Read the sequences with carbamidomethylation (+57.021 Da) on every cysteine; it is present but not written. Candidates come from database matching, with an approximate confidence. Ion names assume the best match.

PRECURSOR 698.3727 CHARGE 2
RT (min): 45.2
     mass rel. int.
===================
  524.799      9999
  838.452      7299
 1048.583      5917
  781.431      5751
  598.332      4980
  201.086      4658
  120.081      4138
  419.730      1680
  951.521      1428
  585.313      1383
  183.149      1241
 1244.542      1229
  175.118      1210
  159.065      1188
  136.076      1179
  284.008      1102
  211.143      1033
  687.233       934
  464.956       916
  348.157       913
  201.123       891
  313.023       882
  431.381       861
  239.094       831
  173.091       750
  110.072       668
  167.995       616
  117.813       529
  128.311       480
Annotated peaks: 175.118 y1 +R | 585.313 y5 | 781.431 y7 +PV | 838.452 y8 +G | 419.730 y8(2+) | 951.521 y9 +L | 1048.583 y10 +P | 524.799 y10(2+) | 598.332 y11(2+) +F | 201.086 b2 +AE | 348.157 b3 +F | 173.091 a2 | 183.149 int(PL-CO) | 201.123 int(VT) | 211.143 int(PL) | 110.072 imm(H) | 120.081 imm(F)
Proposed sequence: AEFPLGPVTTAHR, 0.99
Molecular formula: C63H98N18O18; Calculated mass: 1394.7306 Da; Cleavages seen: 7 of 12; Protein: Natural cytotoxicity triggering receptor 1 (NCR1, O76036); Protein positions: 173-185; Protein's organism: Homo sapiens; Observed mass: 1394.731 Da

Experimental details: organism=Homo sapiens. Method used for fragmentation: HCD.